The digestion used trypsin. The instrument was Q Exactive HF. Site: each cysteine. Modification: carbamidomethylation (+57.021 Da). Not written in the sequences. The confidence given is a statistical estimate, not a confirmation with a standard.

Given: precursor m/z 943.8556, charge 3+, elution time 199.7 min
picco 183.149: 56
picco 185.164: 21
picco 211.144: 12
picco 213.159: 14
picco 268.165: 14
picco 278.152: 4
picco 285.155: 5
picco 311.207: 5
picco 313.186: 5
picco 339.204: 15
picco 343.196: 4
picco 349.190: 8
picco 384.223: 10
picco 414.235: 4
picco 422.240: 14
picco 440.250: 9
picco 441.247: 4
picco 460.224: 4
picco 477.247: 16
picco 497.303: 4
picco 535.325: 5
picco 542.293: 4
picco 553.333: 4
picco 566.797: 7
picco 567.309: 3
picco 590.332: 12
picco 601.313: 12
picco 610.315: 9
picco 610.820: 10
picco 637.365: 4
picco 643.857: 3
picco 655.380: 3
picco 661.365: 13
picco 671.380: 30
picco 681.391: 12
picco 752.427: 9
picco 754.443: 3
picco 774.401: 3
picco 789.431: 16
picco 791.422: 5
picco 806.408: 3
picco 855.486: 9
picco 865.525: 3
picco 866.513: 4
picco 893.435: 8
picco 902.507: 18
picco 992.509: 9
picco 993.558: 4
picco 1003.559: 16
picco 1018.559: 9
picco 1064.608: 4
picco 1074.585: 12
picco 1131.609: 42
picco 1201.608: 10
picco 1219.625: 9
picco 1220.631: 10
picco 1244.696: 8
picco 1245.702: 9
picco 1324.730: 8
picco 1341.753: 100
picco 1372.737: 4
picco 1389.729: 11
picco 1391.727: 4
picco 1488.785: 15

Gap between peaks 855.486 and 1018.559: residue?
With a residue mass of 163.063, tyrosine (Y) matches the gap of 163.073.

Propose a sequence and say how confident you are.
VLNGLKETYNSLGVPIAATVQAIQAMK, confident

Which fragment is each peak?
y2 = 278.152; y3 = 349.190; y4 = 477.247; y5 = 590.332; y6 = 661.365; y7 = 789.431; y11 = 1131.609; y12 = 1244.696; y13 = 1341.753; y13++ = 671.380; b2 = 213.159; b4 = 384.223; b5 = 497.303; b7 = 754.443; b8 = 855.486; b9 = 1018.559; b10++ = 566.797; b11 = 1219.625; b11++ = 610.315; b13 = 1389.729; b14 = 1488.785; y4-NH3 = 460.224; y13-NH3 = 1324.730; b11-H2O = 1201.608; b11-H2O++ = 601.313; a2 = 185.164; internal-PI-CO = 183.149; internal-PI = 211.144; internal-LNG = 285.155; internal-QAI = 313.186; internal-AATV = 343.196; internal-PIAATV = 553.333; b11++ iso1 = 610.820; b11 iso1 = 1220.631; y12 iso1 = 1245.702

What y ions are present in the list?
y2, y3, y4, y5, y6, y7, y11, y12 and y13.

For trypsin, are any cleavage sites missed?
n = 1; after K6.

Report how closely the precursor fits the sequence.
Referenced to the computed m/z of 943.8563, the error is -0.7 ppm.

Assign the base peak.
mz=1341.753; ion=y13; description=the last 13 residues (PIAATVQAIQAMK), charge 1+